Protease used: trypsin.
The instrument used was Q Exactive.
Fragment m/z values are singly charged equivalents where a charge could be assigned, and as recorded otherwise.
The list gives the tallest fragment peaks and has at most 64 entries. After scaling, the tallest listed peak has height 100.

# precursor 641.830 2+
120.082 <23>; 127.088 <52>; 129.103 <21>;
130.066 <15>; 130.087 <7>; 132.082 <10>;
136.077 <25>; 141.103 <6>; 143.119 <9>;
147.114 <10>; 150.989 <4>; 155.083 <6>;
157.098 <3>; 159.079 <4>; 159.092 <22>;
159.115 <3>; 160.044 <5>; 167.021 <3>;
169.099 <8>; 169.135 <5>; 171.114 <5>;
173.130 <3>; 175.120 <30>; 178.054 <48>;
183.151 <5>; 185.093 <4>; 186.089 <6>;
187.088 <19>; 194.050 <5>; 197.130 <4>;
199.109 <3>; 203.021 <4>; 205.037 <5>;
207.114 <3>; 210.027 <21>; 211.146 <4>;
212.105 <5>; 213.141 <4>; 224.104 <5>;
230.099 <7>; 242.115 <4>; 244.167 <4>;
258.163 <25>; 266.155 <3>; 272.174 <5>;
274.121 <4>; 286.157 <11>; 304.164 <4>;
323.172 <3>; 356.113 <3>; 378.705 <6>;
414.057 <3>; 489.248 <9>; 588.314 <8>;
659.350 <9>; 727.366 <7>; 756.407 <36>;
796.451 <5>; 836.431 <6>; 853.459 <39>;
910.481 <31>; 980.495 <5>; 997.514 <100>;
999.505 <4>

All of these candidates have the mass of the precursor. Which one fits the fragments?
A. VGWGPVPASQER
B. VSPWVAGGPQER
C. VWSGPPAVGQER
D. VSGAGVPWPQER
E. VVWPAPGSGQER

The answer is VWSGPPAVGQER, option C. The b and y ion matches total 3 for A, 3 for B, 11 for C, 2 for D and 3 for E.

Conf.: confident
Annotation:
175.120  y1 +R
304.164  y2 +E
489.248  y4 +GQ
588.314  y5 +V
659.350  y6 +A
756.407  y7 +P
378.705  y7^2
853.459  y8 +P
910.481  y9 +G
997.514  y10 +S
286.157  b2 +VW
836.431  y8-NH3
980.495  y10-NH3
258.163  a2
127.088  internal GP-CO
129.103  internal VG-CO
141.103  internal PA-CO
143.119  internal AV-CO
155.083  internal GP
157.098  internal VG
169.099  internal PA
171.114  internal AV
186.089  internal GQ
224.104  internal SGP-H2O
242.115  internal SGP
274.121  internal WS
323.172  internal GPPA
159.092  imm W